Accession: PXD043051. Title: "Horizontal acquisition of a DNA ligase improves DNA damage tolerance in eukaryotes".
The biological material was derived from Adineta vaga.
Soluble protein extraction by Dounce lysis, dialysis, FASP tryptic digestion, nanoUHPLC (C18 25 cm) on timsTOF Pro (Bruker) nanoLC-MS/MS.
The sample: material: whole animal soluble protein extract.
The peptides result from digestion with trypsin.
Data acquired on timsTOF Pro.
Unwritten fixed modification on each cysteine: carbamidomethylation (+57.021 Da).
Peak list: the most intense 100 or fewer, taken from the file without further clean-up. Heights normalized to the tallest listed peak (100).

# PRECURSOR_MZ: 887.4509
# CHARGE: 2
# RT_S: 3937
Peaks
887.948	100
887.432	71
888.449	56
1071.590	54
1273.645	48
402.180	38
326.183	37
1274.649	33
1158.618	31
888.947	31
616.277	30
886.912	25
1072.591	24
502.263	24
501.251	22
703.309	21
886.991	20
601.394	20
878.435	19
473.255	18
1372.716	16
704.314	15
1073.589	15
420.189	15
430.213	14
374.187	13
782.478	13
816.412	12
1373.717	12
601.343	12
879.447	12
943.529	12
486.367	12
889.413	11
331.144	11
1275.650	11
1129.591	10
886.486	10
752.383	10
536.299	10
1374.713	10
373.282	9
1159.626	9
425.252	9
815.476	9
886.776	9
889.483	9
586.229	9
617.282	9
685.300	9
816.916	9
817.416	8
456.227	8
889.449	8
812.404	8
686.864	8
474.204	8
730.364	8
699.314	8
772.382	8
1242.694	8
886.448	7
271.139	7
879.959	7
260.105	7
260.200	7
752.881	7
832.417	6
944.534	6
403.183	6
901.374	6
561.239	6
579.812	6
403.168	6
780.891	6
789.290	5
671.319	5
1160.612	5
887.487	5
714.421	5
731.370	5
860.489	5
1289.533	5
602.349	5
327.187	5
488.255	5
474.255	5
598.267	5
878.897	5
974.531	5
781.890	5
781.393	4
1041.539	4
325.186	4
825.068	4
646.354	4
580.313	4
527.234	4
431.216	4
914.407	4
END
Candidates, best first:
- AAAGMVDSPNCVDILIK (confidence 99%)
Mods: only the fixed ones | Molecular formula: C75H128N20O25S2 | Precursor error: +4.0 ppm | Neutral mass: 1772.887 Da | Termini: one end was not made by the enzyme
Fragment assignments: y2 260.200, y3 373.282, y4 486.367, y5 601.394, y7 860.489, y8 974.531, y9 1071.590, y9^2 536.299, y10 1158.618, y10^2 579.812, y11 1273.645, y12 1372.716, y12^2 686.864, y13^2 752.383, y14^2 780.891, y15^2 816.412, b4 271.139, b5 402.180, b6 501.251, b7 616.277, b8 703.309, b10 914.407, y14-NH3^2 772.382, b7-H2O 598.267, b8-H2O 685.300, a5 374.187, a6 473.255, prec-H2O^2 878.435, internal-CV 260.105, internal-AAGM 331.144, internal-GMVD 403.168, internal-PNCVD 586.229, internal-PNCVDI 699.314, b5 M+1 403.183, a6 M+1 474.255, y10^2 M+1 580.313, b7 M+1 617.282, b8 M+1 704.314, y13^2 M+1 752.881, y14^2 M+1 781.393, y14^2 M+2 781.890, y15^2 M+1 816.916, y15^2 M+2 817.416, y9 M+1 1072.591, y9 M+2 1073.589, y10 M+1 1159.626, y11 M+1 1274.649, y11 M+2 1275.650, y12 M+1 1373.717, y12 M+2 1374.713